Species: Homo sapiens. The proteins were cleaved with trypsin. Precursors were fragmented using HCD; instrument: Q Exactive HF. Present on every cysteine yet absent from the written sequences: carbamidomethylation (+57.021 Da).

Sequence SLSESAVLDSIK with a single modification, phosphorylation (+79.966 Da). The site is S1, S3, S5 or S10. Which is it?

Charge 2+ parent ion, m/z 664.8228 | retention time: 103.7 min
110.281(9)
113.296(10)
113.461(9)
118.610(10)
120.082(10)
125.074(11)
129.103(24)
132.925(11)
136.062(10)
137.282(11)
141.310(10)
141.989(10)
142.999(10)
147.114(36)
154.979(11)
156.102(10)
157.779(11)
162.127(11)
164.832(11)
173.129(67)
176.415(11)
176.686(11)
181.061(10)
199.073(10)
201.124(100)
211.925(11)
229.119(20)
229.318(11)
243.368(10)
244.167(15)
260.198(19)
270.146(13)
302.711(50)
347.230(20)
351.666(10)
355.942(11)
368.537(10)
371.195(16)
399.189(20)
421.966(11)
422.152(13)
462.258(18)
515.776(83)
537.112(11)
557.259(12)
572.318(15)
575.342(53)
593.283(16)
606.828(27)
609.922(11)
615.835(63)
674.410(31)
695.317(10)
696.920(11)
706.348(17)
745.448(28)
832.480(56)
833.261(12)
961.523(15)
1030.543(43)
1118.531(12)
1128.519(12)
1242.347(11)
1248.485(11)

Evidence: b2 at 201.124 and y10 at 1128.519. Fits S3. Does not fit S1. The observation of y8 at 832.480 and y9 at 961.523 is consistent with S3 and inconsistent with S5. S3 fits y5 at 575.342, y6 at 674.410 and y8 at 832.480; the alternative, S10, fails to. The modification is located at S3, i.e. SLS[+79.9663]ESAVLDSIK.

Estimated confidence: firm, 99%
Fragment annotation: {"201.124": "b2", "515.776": "y10-H3PO4++", "173.129": "a2", "615.835": "p-H3PO4++", "832.480": "y8", "575.342": "y5", "1030.543": "y10-H3PO4", "147.114": "y1", "674.410": "y6", "745.448": "y7", "129.103": "y1-H2O", "399.189": "b4-H3PO4", "347.230": "y3", "229.119": "int(LD)", "260.198": "y2", "462.258": "y4", "572.318": "y11-H3PO4++", "961.523": "y9", "270.146": "b3-H3PO4", "557.259": "b6-H3PO4", "1128.519": "y10"}